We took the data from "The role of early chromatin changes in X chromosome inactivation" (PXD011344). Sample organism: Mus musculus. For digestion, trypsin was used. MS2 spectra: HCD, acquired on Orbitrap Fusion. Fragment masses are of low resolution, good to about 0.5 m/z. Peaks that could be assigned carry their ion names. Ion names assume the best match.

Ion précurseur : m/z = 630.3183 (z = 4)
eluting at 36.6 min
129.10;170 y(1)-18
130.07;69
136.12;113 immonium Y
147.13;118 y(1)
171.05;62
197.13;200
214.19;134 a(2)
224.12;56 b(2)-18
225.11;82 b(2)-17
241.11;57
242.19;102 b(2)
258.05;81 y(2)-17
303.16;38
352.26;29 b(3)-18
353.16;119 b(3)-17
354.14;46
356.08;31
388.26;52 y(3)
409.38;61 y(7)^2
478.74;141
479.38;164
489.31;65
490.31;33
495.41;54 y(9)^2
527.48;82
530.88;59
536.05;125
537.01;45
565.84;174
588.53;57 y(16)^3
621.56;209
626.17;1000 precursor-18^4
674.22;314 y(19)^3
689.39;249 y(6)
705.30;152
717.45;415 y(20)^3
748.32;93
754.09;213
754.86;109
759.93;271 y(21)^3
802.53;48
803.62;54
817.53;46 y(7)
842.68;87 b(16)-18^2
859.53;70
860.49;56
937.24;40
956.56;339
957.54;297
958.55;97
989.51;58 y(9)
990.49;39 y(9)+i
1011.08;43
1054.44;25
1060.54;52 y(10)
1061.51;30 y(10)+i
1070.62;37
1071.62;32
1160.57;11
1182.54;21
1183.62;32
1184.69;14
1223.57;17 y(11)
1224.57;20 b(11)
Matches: {"QLQEDAARLQAAYAGDKADDIQK": "high"}
PTMs: none; Formula: C106H172N32O39; Theoretical neutral mass: 2517.2459 Da; Mass error: -0.7 ppm; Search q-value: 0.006; Protein's organism: Mus musculus; Neutral mass: 2517.244 Da; Order not shown by the fragments: Q1-L2, D5-A7, R8-A11, G15-D16, A18-D20, I21-Q22